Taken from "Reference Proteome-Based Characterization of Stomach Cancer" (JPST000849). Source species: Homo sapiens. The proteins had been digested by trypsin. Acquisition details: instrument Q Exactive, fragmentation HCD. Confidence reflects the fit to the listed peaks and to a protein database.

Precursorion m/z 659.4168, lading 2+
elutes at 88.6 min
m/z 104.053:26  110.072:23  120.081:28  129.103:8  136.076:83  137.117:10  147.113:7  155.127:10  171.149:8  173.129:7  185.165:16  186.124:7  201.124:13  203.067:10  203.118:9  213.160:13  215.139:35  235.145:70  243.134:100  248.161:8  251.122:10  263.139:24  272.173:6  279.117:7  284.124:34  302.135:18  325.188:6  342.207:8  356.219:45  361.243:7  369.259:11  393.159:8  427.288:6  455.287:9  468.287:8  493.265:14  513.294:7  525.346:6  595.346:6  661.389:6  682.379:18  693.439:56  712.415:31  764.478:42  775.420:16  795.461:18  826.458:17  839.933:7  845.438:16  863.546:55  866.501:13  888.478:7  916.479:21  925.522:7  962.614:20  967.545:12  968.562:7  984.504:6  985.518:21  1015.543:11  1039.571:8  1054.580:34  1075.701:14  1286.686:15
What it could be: {"IELVVAPAGVTLK(+8.01)": "99%"}
Molecular formula: C55[13C]6H108N12[15N]2O17
Calculated monoisotopic mass: 1316.8159 Da
Error: +2.4 ppm
Share of listed intensity explained: 35%
Cleavages seen: 8 of 12
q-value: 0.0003
Protein match: Inosine-5'-monophosphate dehydrogenase 1 (IMPDH1, P20839)
Location: 183-195
Protein's organism: Homo sapiens
Precursor neutral mass: 1316.819 Da
Order not fixed by the main ion series: I1-E2, P7-A8, G9-V10, T11-L12
Matched peaks: 155.127 [y1+]; 369.259 [y3+]; 525.346 [y5+]; 693.439 [y7+]; 764.478 [y8+]; 863.546 [y9+]; 962.614 [y10+]; 1075.701 [y11+]; 243.134 [b2+]; 356.219 [b3+]; 455.287 [b4+]; 137.117 [y1-H2O+]; 215.139 [a2+]; 325.188 [internal PAGV]